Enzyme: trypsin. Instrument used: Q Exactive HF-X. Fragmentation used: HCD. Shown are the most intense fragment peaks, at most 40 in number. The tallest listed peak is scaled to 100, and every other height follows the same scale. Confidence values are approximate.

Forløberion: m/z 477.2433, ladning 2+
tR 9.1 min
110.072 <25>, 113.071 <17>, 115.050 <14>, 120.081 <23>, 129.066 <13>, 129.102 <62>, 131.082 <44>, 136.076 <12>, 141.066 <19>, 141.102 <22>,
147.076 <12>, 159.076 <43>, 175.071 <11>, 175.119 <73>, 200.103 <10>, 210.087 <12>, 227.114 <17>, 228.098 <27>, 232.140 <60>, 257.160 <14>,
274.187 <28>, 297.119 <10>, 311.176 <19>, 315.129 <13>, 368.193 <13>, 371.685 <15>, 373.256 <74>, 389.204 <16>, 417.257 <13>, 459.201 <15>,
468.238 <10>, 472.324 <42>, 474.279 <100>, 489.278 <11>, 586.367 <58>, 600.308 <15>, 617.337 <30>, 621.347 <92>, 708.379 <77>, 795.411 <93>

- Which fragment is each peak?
  m/z 120.081: F immonium
m/z 131.082: a2
m/z 141.066: b2-H2O
m/z 147.076: internal-SS-CO
m/z 159.076: b2
m/z 175.071: internal-SS
m/z 175.119: y1
m/z 228.098: b3-H2O
m/z 311.176: y4^2
m/z 315.129: b4-H2O
m/z 389.204: y6-H2O^2
m/z 417.257: y2
m/z 468.238: precursor-H2O^2
m/z 474.279: y3
m/z 621.347: y4
m/z 708.379: y5
m/z 795.411: y6

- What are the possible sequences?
  GTSSFGK(+114.04)R - confident, 99%

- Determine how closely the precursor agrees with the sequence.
  -0.6 ppm, based on a calculated m/z of 477.2436.

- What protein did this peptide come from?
  Ribosomal protein L37 (A0A0F7SK53), residues 4 to 11.

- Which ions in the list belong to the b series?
  b2.